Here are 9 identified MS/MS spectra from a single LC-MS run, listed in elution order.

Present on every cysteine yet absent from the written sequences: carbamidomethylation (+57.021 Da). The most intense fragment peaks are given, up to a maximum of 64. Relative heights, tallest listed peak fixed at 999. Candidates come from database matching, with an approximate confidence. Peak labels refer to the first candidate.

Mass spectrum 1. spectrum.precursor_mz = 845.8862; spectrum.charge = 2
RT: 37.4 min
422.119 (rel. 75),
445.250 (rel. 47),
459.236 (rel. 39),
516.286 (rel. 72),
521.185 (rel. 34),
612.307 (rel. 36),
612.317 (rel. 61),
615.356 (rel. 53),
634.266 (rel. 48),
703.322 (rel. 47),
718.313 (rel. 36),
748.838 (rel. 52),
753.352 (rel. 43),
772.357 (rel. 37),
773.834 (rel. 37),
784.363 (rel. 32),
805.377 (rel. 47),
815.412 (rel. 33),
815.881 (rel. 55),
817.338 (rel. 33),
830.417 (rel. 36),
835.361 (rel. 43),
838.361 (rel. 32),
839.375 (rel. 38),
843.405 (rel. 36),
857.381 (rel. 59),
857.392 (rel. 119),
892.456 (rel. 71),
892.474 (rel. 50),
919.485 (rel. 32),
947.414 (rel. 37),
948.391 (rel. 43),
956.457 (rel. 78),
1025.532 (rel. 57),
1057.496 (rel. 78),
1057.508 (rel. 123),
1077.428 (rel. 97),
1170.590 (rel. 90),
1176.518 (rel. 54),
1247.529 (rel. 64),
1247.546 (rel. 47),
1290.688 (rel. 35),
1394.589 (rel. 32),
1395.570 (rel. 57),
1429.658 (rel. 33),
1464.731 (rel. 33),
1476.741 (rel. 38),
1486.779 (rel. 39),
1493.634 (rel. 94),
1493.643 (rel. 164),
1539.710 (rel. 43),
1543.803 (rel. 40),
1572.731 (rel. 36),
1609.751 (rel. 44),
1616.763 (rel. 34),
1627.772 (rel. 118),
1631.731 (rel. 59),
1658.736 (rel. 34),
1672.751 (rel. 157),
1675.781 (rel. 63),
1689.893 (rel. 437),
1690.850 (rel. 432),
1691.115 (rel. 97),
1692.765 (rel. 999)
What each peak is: y7 857.39, y8 956.46, y9 1057.51, y10 1170.59, b3 422.12, b4 521.19, b5 634.27, y7-18 839.38
Top hit: CNM(+15.99)VLTVSGNNFYR [high]
Matched intensity: 11%; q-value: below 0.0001

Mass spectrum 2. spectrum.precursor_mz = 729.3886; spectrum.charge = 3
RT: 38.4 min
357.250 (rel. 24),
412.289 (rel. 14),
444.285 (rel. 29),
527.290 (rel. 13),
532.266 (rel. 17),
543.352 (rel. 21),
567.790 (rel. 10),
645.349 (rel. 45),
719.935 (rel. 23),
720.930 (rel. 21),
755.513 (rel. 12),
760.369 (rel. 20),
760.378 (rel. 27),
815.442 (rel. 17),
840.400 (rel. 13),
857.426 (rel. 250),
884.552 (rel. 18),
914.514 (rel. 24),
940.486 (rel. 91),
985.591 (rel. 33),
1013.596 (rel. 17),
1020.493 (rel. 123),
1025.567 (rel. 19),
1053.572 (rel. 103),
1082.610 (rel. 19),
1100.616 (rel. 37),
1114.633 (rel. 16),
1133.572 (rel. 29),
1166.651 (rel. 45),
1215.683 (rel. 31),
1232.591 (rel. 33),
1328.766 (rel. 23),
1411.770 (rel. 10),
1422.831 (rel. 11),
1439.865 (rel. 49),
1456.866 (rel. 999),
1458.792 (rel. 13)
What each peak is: y4 532.27, y5 645.35, y6 760.38, y7 857.43, y8 1020.49, y9 1133.57, b4 412.29, b11 940.49, b12 1053.57, b12(2+) 527.29, b13 1166.65, y7-17 840.40
Top hit: KAVIGGEGNGGIIYPDLHYGR [high]
Matched intensity: 34%; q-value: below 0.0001
Probable second peptide in the scan: KLTETELVVSPLK, charge 2, m/z 728.94; its peaks: y3 357.25, y4 444.29, y5 543.35, y8 884.55, y9 985.59, b9 1013.60, b10 1100.62, y10 1114.63, y11 1215.68, y12 1328.77

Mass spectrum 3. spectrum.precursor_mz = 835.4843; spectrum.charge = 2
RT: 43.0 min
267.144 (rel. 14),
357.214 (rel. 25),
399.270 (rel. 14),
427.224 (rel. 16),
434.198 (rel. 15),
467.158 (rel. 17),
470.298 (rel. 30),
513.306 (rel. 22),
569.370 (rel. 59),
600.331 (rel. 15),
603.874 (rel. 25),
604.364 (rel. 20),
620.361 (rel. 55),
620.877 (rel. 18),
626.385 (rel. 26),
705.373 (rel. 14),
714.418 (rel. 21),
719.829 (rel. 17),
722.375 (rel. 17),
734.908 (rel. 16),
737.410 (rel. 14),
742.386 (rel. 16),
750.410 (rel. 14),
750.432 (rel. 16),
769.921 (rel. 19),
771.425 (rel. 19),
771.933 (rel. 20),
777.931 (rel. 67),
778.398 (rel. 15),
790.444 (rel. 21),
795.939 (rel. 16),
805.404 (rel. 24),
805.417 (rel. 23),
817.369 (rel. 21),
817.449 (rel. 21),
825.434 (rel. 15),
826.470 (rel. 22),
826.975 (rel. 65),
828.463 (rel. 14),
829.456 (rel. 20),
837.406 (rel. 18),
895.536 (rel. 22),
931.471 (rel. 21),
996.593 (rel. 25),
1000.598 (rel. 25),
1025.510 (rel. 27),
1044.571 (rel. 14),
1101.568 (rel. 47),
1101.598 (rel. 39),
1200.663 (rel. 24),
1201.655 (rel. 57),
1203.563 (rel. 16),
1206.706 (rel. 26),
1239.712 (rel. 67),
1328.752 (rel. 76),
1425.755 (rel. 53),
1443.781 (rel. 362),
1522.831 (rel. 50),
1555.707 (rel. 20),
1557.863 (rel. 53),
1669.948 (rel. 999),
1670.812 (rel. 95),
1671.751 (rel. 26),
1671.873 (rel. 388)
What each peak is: y6 817.45, y7 931.47, y8 1044.57, y9 1101.60, y10 1200.66, y11 1328.75, y12 1443.78, b4 470.30, b5 569.37, b6 626.39, y2-17 267.14, y12-18 1425.76, y13-18(2+) 769.92, prec-18(2+) 826.47, prec-17(2+) 826.98, prec 1669.95, internal LDK 357.21
Top hit: ILDKVGINYWLAHK [very high]
Matched intensity: 54%; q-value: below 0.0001

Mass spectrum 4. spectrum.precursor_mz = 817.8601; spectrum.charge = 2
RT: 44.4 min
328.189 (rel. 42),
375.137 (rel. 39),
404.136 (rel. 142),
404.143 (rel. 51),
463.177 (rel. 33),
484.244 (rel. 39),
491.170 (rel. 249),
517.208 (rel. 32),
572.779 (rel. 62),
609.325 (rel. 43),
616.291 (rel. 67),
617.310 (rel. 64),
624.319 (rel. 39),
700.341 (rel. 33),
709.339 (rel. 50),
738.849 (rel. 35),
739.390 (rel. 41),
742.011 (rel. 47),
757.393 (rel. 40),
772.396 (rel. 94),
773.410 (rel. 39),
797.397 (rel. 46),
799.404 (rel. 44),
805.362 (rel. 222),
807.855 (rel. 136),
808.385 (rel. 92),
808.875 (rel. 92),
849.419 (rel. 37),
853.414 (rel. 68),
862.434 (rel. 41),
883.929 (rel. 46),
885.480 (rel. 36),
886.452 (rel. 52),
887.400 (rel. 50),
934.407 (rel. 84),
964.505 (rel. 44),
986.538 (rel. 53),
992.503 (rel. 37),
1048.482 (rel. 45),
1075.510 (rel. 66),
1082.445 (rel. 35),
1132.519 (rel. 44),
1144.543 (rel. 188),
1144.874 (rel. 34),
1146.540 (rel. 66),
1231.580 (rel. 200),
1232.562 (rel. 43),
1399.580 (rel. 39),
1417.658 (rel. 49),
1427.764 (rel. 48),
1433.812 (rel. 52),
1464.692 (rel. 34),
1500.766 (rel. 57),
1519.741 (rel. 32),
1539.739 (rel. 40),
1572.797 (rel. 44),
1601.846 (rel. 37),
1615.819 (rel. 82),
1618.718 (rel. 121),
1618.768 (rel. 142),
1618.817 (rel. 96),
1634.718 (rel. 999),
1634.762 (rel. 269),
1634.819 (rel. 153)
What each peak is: y5 617.31, y7 805.36, y8 934.41, y10 1144.54, y10(2+) 572.78, y11 1231.58, y11(2+) 616.29, y12 1417.66, y12(2+) 709.34, b3 404.14, b4 491.17, b12-18 1399.58, a4 463.18
Top hit: CGWSPLEGMDFHAK [high]
Matched intensity: 26%; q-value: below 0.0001

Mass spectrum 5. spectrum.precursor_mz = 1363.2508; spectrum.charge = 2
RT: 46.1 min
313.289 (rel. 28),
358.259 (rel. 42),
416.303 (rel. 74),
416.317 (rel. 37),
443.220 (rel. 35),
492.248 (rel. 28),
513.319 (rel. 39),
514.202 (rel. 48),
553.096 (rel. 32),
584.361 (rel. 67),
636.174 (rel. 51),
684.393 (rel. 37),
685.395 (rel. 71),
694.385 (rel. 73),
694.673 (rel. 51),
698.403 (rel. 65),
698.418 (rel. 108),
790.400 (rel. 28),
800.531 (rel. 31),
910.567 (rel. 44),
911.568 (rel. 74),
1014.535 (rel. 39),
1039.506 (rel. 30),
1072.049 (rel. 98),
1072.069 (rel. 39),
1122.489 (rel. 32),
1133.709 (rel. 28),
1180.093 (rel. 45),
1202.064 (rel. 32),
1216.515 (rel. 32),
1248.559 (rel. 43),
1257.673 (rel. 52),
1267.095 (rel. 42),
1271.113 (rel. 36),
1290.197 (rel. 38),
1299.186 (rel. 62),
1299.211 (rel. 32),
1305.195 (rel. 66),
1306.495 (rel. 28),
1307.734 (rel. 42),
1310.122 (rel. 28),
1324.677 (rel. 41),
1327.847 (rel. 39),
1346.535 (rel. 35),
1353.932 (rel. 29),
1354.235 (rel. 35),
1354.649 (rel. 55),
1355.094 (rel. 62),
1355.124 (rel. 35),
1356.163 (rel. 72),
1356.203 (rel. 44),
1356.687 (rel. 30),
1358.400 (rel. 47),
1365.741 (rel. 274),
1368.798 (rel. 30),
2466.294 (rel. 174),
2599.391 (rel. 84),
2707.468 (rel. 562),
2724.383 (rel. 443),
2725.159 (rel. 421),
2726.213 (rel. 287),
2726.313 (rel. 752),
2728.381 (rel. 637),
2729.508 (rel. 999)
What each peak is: y3 416.30, y5 694.39, y8 1039.51, y17(2+) 1014.54, y18(2+) 1072.05, b6 698.40, b8 910.57, b21 2466.29, b22(2+) 1290.20, y4-18 513.32, prec-18(2+) 1354.24
Top hit: IIKIDDVIPSHQITLETDYDRIK [high]
Matched intensity: 10%; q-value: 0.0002

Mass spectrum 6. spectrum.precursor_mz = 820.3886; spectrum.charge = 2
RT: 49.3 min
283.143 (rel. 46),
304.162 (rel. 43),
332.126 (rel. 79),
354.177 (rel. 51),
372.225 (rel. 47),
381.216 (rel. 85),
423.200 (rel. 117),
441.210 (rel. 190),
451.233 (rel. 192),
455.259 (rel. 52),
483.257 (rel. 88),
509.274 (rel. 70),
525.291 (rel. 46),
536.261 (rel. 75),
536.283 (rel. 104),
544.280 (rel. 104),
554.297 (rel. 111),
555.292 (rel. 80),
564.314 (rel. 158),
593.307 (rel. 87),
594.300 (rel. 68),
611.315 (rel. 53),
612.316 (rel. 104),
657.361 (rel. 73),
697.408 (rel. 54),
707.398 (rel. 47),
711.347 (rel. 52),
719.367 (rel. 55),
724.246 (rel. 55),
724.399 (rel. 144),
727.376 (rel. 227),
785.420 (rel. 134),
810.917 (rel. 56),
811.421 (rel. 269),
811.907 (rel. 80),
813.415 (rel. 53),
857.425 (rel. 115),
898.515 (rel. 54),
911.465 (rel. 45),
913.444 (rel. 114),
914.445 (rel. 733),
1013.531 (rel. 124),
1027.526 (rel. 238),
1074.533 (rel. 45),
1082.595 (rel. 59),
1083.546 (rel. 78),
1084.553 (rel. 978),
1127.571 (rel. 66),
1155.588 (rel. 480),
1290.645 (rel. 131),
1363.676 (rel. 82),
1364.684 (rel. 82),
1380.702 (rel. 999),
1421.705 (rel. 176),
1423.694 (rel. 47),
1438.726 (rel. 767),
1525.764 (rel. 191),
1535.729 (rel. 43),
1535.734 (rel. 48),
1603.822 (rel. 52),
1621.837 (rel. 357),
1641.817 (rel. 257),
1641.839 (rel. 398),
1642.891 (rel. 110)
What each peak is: y3 381.22, y4 544.28, y5 657.36, y6 785.42, y7 898.52, y8 1013.53, y9 1127.57, y10 1290.65, y11(2+) 719.37, y9-18(2+) 555.29, b3-18 332.13, b6-18 724.25
Top hit: DSFYNDLQIYYAK [high]
Matched intensity: 10%; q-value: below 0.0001

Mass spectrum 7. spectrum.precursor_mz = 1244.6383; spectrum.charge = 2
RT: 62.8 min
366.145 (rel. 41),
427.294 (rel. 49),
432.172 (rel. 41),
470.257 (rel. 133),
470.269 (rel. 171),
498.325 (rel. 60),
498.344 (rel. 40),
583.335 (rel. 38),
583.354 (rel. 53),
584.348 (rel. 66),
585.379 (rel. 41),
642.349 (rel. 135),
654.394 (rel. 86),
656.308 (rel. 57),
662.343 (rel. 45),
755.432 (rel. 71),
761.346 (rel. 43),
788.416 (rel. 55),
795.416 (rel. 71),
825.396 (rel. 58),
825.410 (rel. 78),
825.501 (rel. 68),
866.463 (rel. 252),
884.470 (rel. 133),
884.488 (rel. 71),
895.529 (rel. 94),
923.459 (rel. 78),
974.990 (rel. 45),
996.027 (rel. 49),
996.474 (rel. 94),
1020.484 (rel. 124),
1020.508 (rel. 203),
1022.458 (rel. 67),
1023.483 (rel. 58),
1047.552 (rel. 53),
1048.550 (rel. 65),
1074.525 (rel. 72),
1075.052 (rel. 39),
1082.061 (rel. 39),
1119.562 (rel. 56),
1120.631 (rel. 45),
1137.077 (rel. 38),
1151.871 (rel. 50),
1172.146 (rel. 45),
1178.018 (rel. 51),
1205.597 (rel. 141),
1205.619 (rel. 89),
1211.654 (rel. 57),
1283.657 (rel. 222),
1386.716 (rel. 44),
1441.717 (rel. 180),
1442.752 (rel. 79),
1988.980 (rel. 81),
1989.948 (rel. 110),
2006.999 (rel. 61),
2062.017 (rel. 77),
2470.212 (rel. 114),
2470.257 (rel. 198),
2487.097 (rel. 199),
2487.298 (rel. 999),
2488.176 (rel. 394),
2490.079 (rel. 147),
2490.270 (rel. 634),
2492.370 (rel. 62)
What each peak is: y6 662.34, y7 825.40, y11 1283.66, y13 1441.72, b4 470.26, b5 583.35, b6 654.39, b7 755.43, b8 884.47, b9 1047.55, b11 1205.60, b8-18 866.46, b9 M+1 1048.55
Top hit: DLLQIATEYGTPVYVYDAESIK [high]
Matched intensity: 21%; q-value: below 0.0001

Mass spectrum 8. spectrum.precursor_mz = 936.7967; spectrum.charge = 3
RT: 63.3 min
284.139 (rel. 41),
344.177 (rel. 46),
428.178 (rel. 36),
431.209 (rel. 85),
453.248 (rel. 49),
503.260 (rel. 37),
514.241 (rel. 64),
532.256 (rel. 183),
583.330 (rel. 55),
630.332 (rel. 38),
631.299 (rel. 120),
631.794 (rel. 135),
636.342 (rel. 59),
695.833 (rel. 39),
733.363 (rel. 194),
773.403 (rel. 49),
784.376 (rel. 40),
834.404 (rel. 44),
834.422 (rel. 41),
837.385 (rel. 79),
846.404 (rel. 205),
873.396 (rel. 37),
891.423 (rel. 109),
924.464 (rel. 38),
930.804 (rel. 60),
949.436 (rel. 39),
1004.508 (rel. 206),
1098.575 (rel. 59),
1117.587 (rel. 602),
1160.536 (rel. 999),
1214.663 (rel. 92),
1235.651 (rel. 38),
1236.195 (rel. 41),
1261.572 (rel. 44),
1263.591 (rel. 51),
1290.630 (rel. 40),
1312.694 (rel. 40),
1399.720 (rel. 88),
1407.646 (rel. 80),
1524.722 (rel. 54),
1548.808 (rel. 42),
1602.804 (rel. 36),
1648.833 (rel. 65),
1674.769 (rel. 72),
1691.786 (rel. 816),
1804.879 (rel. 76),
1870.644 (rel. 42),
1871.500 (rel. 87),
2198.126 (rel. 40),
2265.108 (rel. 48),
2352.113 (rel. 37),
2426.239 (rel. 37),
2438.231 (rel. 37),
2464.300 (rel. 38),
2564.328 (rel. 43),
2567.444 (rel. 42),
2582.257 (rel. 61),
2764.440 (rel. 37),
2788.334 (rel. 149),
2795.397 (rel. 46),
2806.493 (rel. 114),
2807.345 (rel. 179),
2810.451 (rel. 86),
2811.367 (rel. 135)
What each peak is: y6 733.36, y7 834.40, y8 949.44, y10 1160.54, y11 1261.57, y11(2+) 631.30, y14 1691.79, y14(2+) 846.40, y15 1804.88, b8 891.42, b9 1004.51, b10 1117.59, b11 1214.66, b14 1648.83, y12-18(2+) 695.83, y14-17 1674.77, y14-18(2+) 837.39, b5-18 453.25, b8-18 873.40, prec-18(3+) 930.80, internal PW 284.14, internal TPND 428.18, internal PWF 431.21, internal PWFT 532.26
Top hit: LAGTQYEQLIPWFTPNDTPENAFR [high]
Matched intensity: 64%; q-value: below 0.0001

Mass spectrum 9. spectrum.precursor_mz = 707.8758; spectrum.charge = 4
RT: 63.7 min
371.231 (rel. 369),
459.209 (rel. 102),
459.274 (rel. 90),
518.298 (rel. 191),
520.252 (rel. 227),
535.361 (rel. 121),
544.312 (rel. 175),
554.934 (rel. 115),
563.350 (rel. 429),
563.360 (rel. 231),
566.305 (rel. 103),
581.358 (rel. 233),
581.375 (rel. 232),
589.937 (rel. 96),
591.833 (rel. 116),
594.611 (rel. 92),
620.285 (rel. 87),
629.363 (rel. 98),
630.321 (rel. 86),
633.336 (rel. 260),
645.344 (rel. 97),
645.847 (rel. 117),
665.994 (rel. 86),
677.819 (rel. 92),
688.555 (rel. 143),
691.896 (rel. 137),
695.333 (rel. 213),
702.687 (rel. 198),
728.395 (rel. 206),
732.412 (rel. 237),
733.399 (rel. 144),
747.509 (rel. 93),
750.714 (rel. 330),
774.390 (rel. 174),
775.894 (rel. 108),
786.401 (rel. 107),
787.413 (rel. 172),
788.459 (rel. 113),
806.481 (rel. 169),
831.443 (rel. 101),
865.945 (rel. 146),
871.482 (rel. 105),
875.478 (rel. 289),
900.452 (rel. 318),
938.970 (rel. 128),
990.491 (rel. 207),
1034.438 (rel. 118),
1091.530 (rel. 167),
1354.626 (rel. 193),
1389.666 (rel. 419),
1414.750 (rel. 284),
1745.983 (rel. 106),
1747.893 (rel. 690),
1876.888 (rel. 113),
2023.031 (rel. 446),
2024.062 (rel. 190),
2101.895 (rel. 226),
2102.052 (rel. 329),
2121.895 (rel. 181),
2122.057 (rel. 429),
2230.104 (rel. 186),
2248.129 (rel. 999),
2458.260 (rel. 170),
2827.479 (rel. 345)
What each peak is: y7 786.40, y8 900.45, y11(2+) 645.34, y13(2+) 774.39, y15 1747.89, y17 2023.03, y19 2248.13, y21 2458.26, b3 371.23, b5 581.36, b7 806.48, y15-17(2+) 865.95, y19-18 2230.10, b5-18 563.35, b7-18 788.46, prec(2+) 1414.75, internal SLEE 459.21, y11(2+) M+1 645.85
Top hit: EKIPLPQFQSLEEYIINSTIHSNK [high]
Matched intensity: 39%; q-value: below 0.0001

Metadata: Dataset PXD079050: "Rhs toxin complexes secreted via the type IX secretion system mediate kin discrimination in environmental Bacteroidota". The sample is from Chryseobacterium nematophagum. Recorded for this sample: material: culture supernatant (secreted proteins); time: overnight culture; extract: TCA precipitation. Peptides were produced with trypsin as the protease. MS instrument: timsTOF HT.